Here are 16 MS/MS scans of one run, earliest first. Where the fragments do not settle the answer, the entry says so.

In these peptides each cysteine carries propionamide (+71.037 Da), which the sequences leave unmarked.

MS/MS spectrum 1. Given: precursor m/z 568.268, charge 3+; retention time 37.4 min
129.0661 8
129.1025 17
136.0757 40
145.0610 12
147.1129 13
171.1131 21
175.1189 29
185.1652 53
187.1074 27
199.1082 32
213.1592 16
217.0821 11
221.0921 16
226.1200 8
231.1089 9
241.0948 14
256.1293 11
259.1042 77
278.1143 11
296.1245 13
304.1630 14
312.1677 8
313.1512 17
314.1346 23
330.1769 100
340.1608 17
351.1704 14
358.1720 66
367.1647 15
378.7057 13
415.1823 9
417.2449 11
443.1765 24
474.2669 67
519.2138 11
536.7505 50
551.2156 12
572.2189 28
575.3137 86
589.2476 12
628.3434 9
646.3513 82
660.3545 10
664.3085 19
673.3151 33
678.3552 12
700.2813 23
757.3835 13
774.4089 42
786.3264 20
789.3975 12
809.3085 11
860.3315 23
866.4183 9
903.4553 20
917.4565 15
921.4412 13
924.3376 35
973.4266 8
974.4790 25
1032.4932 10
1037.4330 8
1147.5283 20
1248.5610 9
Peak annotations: b(2) = 145.0610, GL internal = 171.1131, y(1) = 175.1189, PT internal = 199.1082, TD internal = 217.0821, a(4) = 231.1089, b(4)-H2O = 241.0948, b(4) = 259.1042, PTD-H2O internal = 296.1245, y(2) = 304.1630, PTD internal = 314.1346, a(5) = 330.1769, b(5)-H2O = 340.1608, b(5) = 358.1720, y(7)-H2O++ = 378.7057, y(3) = 417.2449, PTDE internal = 443.1765, y(4) = 474.2669, PTDEE internal = 572.2189, y(5) = 575.3137, y(6)-H2O = 628.3434, y(6) = 646.3513, y(12)-H2O++ = 664.3085, y(12)++ = 673.3151, PTDEEQ internal = 700.2813, y(7)-NH3 = 757.3835, y(7) = 774.4089, y(8) = 903.4553, y(9) = 1032.4932, y(10) = 1147.5283, y(11) = 1248.5610
Peptide candidates:
  SGGGVPTDEEQATGLER 0.99
Intensity explained: 63% | Protein's organism: Bos taurus | Neutral mass: 1701.782 Da | Termini: one end was not made by the enzyme

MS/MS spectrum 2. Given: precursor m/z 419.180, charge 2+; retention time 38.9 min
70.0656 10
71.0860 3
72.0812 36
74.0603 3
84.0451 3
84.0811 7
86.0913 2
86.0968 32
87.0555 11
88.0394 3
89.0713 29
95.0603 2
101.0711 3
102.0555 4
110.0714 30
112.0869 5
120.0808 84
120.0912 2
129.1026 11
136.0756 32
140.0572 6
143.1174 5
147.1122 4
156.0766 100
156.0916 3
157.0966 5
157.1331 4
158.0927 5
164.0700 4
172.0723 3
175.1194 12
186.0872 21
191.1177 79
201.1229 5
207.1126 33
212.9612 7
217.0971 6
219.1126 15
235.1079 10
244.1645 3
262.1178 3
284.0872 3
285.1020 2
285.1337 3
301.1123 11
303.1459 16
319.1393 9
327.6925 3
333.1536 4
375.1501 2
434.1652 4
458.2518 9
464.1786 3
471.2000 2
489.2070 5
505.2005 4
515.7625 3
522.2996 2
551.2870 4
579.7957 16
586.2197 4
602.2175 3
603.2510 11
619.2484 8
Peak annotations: nothing assigned
Peptide candidates: not identified
Neutral mass: 836.345 Da

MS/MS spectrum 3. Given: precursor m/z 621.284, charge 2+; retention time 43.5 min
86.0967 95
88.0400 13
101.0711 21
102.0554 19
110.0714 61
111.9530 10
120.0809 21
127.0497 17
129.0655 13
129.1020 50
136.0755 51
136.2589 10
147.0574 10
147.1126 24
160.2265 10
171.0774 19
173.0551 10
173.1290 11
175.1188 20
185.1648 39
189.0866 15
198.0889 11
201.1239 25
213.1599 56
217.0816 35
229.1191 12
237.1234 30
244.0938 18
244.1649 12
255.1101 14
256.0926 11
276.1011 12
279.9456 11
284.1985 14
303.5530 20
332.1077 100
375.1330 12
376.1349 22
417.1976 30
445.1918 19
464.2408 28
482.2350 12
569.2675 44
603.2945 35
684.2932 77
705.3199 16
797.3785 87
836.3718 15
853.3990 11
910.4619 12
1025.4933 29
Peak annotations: immonium L/I = 86.0967, immonium D = 88.0400, immonium Y = 136.0755, y(1) = 175.1188, a(2) = 189.0866, DI-CO internal = 201.1239, b(2) = 217.0816, DI internal = 229.1191, b(3) = 332.1077, a(4) = 417.1976, b(4) = 445.1918, y(4) = 482.2350, y(5) = 569.2675, y(6) = 684.2932, y(7) = 797.3785, y(8) = 910.4619, y(9) = 1025.4933
Peptide candidates:
  TDDIIN(+0.98)SSGYR 0.99
Intensity explained: 49% | Neutral mass: 1240.553 Da

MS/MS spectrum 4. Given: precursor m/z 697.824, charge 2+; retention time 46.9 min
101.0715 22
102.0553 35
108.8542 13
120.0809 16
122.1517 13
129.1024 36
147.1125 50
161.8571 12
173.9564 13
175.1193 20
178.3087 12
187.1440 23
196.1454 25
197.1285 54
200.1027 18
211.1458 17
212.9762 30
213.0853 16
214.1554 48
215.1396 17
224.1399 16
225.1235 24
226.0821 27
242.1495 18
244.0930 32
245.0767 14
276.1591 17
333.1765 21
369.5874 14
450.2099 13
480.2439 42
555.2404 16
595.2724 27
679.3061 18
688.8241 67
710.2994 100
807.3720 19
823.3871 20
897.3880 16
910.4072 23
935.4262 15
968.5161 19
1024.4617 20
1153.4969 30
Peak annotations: a(1) = 101.0715, immonium E = 102.0553, immonium F = 120.0809, y(1)-H2O = 129.1024, y(1) = 147.1125, a(2) = 214.1554, b(2)-H2O = 224.1399, b(2)-NH3 = 225.1235, EN-H2O internal = 226.0821, b(2) = 242.1495, EN internal = 244.0930, y(2) = 276.1591, y(3) = 333.1765, y(4) = 480.2439, b(5)-NH3 = 555.2404, y(5) = 595.2724, p-H2O++ = 688.8241, y(6) = 710.2994, y(7) = 823.3871, b(8)-H2O = 897.3880, y(8) = 910.4072, y(9) = 1024.4617, y(10) = 1153.4969
Peptide candidates:
  QLENSLN(+0.98)DFGEK 0.99
Intensity explained: 65% | Protein's organism: Bos taurus | Neutral mass: 1393.633 Da

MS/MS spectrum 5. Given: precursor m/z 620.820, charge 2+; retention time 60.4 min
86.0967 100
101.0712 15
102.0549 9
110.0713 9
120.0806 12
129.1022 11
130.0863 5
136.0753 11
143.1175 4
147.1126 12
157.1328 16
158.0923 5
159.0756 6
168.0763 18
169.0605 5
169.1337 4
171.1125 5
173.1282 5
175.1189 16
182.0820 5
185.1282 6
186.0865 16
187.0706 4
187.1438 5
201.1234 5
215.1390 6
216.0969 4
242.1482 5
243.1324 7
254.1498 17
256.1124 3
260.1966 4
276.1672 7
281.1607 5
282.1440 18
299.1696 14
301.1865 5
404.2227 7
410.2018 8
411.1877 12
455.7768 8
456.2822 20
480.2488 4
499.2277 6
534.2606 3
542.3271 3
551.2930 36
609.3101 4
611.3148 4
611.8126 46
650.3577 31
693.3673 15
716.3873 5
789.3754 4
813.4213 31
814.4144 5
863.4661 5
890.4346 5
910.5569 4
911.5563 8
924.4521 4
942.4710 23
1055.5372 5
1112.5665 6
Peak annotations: immonium L/I = 86.0967, a(1) = 101.0712, immonium F = 120.0806, immonium Y = 136.0753, GI-CO internal = 143.1175, a(2) = 158.0923, b(2)-H2O = 168.0763, b(2)-NH3 = 169.0605, GI internal = 171.1125, y(1) = 175.1189, b(2) = 186.0865, IQ(+0.98)-CO internal = 215.1390, IQ(+0.98) internal = 243.1324, y(2) = 276.1672, b(3)-H2O = 281.1607, b(3)-NH3 = 282.1440, b(3) = 299.1696, y(3) = 404.2227, b(4)-H2O = 410.2018, b(4)-NH3 = 411.1877, y(4)-NH3 = 534.2606, y(4) = 551.2930, p-H2O++ = 611.8126, y(5) = 650.3577, y(6) = 813.4213, y(7)-H2O = 924.4521, y(7) = 942.4710, y(8) = 1055.5372, y(9) = 1112.5665
Peptide candidates:
  QGIQ(+0.98)YVFQTR 0.99
Intensity explained: 66% | Protein's organism: Bos taurus | Neutral mass: 1239.625 Da

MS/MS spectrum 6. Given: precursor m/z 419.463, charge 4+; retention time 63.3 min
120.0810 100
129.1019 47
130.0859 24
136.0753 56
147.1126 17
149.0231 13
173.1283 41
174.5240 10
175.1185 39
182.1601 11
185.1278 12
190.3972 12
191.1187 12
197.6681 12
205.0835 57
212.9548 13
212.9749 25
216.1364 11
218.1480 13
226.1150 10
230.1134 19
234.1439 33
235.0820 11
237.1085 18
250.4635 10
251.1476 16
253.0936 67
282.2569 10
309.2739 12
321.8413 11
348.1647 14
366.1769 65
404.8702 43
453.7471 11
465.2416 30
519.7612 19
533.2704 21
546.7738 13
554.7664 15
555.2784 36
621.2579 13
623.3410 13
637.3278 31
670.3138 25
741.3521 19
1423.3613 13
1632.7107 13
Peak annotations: immonium F = 120.0810, y(1)-H2O = 129.1019, y(1)-NH3 = 130.0859, immonium Y = 136.0753, y(1) = 147.1126, y(2)-H2O = 216.1364, y(2) = 234.1439, b(2)-H2O = 235.0820, HL internal = 251.1476, b(2) = 253.0936, b(3)-H2O = 348.1647, b(3) = 366.1769, b(4) = 465.2416, y(9)++ = 554.7664, y(5) = 623.3410, b(6) = 637.3278
Peptide candidates:
  DHLVTAYNHLFESK via the M+1 peak 0.99
Intensity explained: 48% | Protein's organism: Bos taurus | Neutral mass: 1673.823 Da (M+1 peak)

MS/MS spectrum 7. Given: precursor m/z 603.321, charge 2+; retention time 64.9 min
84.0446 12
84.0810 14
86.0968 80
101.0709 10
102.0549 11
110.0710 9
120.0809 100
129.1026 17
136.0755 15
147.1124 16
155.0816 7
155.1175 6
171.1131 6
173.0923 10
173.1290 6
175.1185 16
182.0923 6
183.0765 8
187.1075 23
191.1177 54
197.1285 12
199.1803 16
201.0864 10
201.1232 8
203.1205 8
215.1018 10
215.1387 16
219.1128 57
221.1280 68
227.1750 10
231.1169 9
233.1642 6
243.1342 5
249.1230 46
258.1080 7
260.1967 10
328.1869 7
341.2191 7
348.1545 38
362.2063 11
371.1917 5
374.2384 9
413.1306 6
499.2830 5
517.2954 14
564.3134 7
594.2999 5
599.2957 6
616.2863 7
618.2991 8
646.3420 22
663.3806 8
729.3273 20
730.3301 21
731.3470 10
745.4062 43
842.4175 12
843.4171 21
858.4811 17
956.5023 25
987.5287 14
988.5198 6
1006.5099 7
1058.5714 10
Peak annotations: immonium E-H2O = 84.0446, immonium K-NH3 = 84.0810, immonium L/I = 86.0968, immonium E = 102.0549, immonium F = 120.0809, y(1)-H2O = 129.1026, y(1) = 147.1124, AE-CO internal = 173.0923, AE-H2O internal = 183.0765, a(2) = 191.1177, AE internal = 201.0864, EI-CO internal = 215.1387, b(2) = 219.1128, EI internal = 243.1342, E(+14.02)N internal = 258.1080, y(2) = 260.1967, b(3) = 348.1545, E(+14.02)NL internal = 371.1917, y(3) = 374.2384, y(4)-H2O = 499.2830, y(4) = 517.2954, y(5) = 646.3420, y(6) = 745.4062, y(7) = 858.4811, y(8) = 987.5287, y(9) = 1058.5714
Peptide candidates:
  FAEIVEE(+14.02)NLK 0.90
Intensity explained: 55% | Protein's organism: Bos taurus | Neutral mass: 1204.627 Da

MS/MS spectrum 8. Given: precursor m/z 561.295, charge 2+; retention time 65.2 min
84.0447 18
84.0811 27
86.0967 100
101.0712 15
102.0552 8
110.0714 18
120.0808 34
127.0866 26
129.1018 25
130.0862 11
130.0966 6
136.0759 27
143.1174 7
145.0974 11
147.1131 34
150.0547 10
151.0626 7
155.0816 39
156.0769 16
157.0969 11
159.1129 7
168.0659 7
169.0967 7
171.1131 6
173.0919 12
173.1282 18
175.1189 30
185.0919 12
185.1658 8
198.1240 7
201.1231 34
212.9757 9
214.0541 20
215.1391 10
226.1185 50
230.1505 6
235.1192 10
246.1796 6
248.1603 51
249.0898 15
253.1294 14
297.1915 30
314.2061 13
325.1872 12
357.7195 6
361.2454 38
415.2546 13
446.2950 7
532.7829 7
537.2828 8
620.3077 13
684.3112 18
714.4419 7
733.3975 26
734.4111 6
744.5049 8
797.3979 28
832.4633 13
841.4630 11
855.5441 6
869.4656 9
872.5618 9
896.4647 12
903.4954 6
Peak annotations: immonium Q-NH3 = 84.0447, immonium L/I = 86.0967, immonium Q = 101.0712, a(2) = 127.0866, immonium Y = 136.0759, b(2) = 155.0816, y(1) = 175.1189, a(3) = 198.1240, b(3) = 226.1185, a(4) = 297.1915, b(4) = 325.1872, y(9)++ = 532.7829, y(4) = 537.2828, y(5) = 684.3112, y(6)-CH4SO = 733.3975, y(6) = 797.3979, y(7)-CH4SO = 832.4633, y(7) = 896.4647
Peptide candidates:
  GPAVLM(+15.99)QAYR 0.99
Intensity explained: 42% | Neutral mass: 1120.575 Da | Termini: one end was not made by the enzyme

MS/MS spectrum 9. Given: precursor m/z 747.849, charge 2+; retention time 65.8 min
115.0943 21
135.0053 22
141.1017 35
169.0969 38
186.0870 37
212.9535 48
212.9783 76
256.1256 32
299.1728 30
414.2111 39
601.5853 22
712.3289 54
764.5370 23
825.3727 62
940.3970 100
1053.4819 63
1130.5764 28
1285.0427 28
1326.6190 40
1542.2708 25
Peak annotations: a(2) = 141.1017, b(2) = 169.0969, b(3) = 256.1256, y(12)++ = 712.3289, y(7) = 825.3727, y(8) = 940.3970, y(9) = 1053.4819, y(11) = 1326.6190
Peptide candidates:
  APSWIDTGLSEM(+31.99)R 0.80
  something unlisted 0.20
Neutral mass: 1493.683 Da

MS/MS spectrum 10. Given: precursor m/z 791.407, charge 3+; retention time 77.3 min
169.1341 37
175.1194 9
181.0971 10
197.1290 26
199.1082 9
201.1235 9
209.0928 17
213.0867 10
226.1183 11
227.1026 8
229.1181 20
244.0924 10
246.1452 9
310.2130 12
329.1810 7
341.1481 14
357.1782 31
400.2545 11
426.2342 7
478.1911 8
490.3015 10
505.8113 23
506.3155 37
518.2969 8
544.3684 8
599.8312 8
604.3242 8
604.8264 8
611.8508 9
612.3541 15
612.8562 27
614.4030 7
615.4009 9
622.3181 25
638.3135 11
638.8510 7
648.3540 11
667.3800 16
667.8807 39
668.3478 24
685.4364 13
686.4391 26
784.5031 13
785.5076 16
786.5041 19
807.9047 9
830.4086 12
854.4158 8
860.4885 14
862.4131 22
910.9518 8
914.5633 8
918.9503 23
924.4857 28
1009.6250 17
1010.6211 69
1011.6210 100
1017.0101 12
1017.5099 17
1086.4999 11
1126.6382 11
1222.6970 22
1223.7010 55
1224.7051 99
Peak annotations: nothing assigned
Peptide candidates: no confident match
Neutral mass: 2371.199 Da

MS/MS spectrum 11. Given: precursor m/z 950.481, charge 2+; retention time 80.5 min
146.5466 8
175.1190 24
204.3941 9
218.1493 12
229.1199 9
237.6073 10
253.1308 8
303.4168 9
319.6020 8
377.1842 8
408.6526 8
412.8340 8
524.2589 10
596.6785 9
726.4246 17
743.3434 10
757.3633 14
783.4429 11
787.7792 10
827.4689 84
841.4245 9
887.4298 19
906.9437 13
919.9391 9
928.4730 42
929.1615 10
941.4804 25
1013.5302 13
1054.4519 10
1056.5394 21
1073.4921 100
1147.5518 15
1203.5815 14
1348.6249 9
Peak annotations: y(1) = 175.1190, b(4) = 377.1842, b(5) = 524.2589, y(7) = 726.4246, y(8) = 827.4689, y(16)++ = 841.4245, b(8) = 887.4298, p-H2O++ = 941.4804, y(10) = 1013.5302, b(10) = 1073.4921, y(11)-NH3 = 1147.5518
Peptide candidates:
  AFTGFIVEADTPGVQIGR, carrying a sodium ion in place of a proton (+21.982 Da) at an undetermined site 0.40
  something unlisted 0.60
Neutral mass: 1898.947 Da

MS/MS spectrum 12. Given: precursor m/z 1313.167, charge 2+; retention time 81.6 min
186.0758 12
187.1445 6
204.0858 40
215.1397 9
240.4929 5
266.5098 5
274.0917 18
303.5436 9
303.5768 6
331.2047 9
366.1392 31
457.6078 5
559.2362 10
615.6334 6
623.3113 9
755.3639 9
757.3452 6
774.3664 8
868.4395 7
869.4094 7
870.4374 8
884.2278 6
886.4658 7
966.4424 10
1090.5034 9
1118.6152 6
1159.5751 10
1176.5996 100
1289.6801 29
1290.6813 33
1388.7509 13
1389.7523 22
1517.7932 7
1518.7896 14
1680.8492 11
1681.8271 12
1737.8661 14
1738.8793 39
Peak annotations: a(2) = 187.1445, b(2) = 215.1397, y(3) = 331.2047, y(5) = 623.3113, b(7)-H2O = 755.3639, b(8)-H2O = 868.4395, b(8)-NH3 = 869.4094, b(8) = 886.4658, y(10)-NH3 = 1159.5751, y(10) = 1176.5996, y(11) = 1289.6801, y(11) isotope = 1290.6813, y(12) = 1388.7509, y(12) isotope = 1389.7523, y(13) = 1517.7932, y(13) isotope = 1518.7896, y(14) = 1680.8492, y(15) = 1737.8661, y(15) isotope = 1738.8793
Peptide candidates:
  TIIDNTDLGYEVLPINTQYEGVR via the M+2 peak 0.90
Intensity explained: 63% | Protein's organism: Bos taurus | Neutral mass: 2624.319 Da (M+2 peak)

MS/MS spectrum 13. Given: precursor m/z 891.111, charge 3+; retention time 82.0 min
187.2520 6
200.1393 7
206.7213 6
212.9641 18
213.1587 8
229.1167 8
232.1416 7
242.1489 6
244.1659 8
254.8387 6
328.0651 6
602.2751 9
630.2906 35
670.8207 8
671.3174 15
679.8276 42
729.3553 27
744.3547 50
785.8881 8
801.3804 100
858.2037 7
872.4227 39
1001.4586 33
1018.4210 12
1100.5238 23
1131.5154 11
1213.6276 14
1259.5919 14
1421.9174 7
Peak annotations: AK internal = 200.1393, VL internal = 213.1587, VE internal = 229.1167, y(2) = 232.1416, IQ internal = 242.1489, b(6) = 602.2751, b(12)++ = 630.2906, b(13)-H2O++ = 670.8207, b(13)-NH3++ = 671.3174, b(13)++ = 679.8276, b(14)++ = 729.3553, y(8) = 744.3547, b(15)++ = 785.8881, y(9) = 801.3804, y(10) = 872.4227, y(11) = 1001.4586, b(10) = 1018.4210, y(12) = 1100.5238, b(11) = 1131.5154, y(13) = 1213.6276, b(12) = 1259.5919
Peptide candidates:
  EASDAKADTEIQVVLVEAGPETGGAGR via the M+1 peak 0.90
Intensity explained: 88% | Protein's organism: Bos taurus | Neutral mass: 2670.311 Da (M+1 peak)

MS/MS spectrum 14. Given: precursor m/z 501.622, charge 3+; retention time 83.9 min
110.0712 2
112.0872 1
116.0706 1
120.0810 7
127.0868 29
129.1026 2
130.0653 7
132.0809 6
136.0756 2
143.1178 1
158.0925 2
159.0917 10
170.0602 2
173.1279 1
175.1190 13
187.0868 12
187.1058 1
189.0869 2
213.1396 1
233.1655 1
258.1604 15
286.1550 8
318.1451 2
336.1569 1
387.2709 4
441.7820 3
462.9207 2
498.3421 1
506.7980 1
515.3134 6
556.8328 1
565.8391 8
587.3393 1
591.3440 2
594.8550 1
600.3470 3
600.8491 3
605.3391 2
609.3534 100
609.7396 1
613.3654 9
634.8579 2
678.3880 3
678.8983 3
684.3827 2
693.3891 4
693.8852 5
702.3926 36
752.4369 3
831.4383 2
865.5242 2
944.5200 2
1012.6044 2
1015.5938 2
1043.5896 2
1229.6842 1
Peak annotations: immonium R-NH3 = 112.0872, immonium F = 120.0810, y(1)-NH3 = 158.0925, immonium W = 159.0917, y(1) = 175.1190, ST internal = 189.0869, a(2) = 258.1604, b(2) = 286.1550, STF-H2O internal = 318.1451, STF internal = 336.1569, y(3) = 387.2709, y(7)++ = 441.7820, y(8)-NH3++ = 506.7980, y(8)++ = 515.3134, y(9)-H2O++ = 556.8328, y(9)++ = 565.8391, y(10)-H2O++ = 600.3470, y(10)-H2O++ isotope = 600.8491, y(10)++ = 609.3534, y(5) = 613.3654, y(11)-H2O++ = 693.3891, y(11)-NH3++ = 693.8852, y(11)++ = 702.3926, y(6)-NH3 = 752.4369, y(7)-NH3 = 865.5242
Peptide candidates:
  VWSTFLRPELVR 0.99
Intensity explained: 72% | Protein's organism: Bos taurus | Neutral mass: 1501.844 Da

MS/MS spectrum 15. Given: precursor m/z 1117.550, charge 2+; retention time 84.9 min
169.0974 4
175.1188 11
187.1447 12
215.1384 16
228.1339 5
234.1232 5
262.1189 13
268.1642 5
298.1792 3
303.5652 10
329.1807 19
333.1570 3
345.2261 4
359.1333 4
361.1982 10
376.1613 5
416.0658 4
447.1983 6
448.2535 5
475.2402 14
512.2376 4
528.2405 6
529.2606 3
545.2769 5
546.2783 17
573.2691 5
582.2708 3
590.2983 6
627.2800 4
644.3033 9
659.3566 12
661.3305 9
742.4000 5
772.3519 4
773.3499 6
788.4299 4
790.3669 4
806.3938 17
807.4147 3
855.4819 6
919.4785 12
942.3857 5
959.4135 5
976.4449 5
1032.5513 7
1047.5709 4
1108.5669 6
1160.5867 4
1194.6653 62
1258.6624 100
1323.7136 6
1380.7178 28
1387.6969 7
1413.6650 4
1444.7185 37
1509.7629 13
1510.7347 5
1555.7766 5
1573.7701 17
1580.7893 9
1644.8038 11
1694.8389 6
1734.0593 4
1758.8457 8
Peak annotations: y(1) = 175.1188, a(2) = 187.1447, b(2) = 215.1384, LN internal = 228.1339, NF-CO internal = 234.1232, NF internal = 262.1189, b(3) = 329.1807, FNA internal = 333.1570, y(2) = 361.1982, NFN internal = 376.1613, NFNA internal = 447.1983, y(3) = 475.2402, y(4) = 546.2783, b(5)-NH3 = 573.2691, b(5) = 590.2983, b(6)-NH3 = 644.3033, y(5) = 659.3566, b(6) = 661.3305, y(6)-CH4SO = 742.4000, b(7)-H2O = 772.3519, b(7)-NH3 = 773.3499, b(7) = 790.3669, y(6) = 806.3938, y(7)-CH4SO = 855.4819, y(7) = 919.4785, b(9)-NH3 = 959.4135, b(9) = 976.4449, y(8) = 1032.5513, y(10)-CH4SO = 1194.6653, y(10) = 1258.6624, y(12)-CH4SO = 1380.7178, y(11) = 1387.6969, y(12) = 1444.7185, y(13)-CH4SO = 1509.7629, y(13)-H2O = 1555.7766, y(13) = 1573.7701, y(14) = 1644.8038, y(15)-CH4SO = 1694.8389, y(15) = 1758.8457
Peptide candidates:
  TLNFNAEGEPELLM(+15.99)LANWR 0.99
Intensity explained: 82% | Protein's organism: Bos taurus | Neutral mass: 2233.085 Da

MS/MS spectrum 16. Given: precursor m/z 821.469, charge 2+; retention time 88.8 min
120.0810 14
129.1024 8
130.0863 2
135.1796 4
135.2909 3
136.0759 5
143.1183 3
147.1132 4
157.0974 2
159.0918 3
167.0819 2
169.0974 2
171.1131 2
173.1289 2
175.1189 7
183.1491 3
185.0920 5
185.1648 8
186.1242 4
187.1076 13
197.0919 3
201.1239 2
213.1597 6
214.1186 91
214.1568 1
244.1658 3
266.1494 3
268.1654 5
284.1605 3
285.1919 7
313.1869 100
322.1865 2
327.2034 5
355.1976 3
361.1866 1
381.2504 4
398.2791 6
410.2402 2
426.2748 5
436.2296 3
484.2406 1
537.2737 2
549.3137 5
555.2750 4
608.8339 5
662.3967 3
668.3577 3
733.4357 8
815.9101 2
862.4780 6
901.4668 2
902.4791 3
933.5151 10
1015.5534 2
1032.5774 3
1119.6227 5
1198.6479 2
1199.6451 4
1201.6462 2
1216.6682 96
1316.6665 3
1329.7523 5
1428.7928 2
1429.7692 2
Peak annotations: immonium F = 120.0810, VA-CO internal = 143.1183, PS-CO internal = 157.0974, PS-H2O internal = 167.0819, SV-H2O internal = 169.0974, VA internal = 171.1131, y(1) = 175.1189, PS internal = 185.0920, VI-CO internal = 185.1648, a(2) = 186.1242, SV internal = 187.1076, b(2)-NH3 = 197.0919, VI internal = 213.1597, b(2) = 214.1186, PSV-H2O internal = 266.1494, PSV internal = 284.1605, a(3) = 285.1919, b(3) = 313.1869, y(2) = 322.1865, NVI internal = 327.2034, PSVA internal = 355.1976, a(4) = 398.2791, b(4) = 426.2748, y(3) = 436.2296, PSVAE internal = 484.2406, y(4) = 549.3137, PSVAEA internal = 555.2750, y(11)++ = 608.8339, y(5) = 662.3967, y(6) = 733.4357, y(7) = 862.4780, y(8) = 933.5151, y(9)-NH3 = 1015.5534, y(9) = 1032.5774, y(10) = 1119.6227, y(11)-H2O = 1198.6479, y(11)-NH3 = 1199.6451, y(11) = 1216.6682, y(12) = 1329.7523
Peptide candidates:
  VNVIPSVAEAIINFR 0.75
  something unlisted 0.25
Neutral mass: 1640.923 Da

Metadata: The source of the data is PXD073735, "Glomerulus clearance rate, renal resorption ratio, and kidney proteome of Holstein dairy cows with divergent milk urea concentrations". Derived from Bos taurus. Proteolysis was carried out with trypsin. What were the spectra measured on? Q Exactive HF.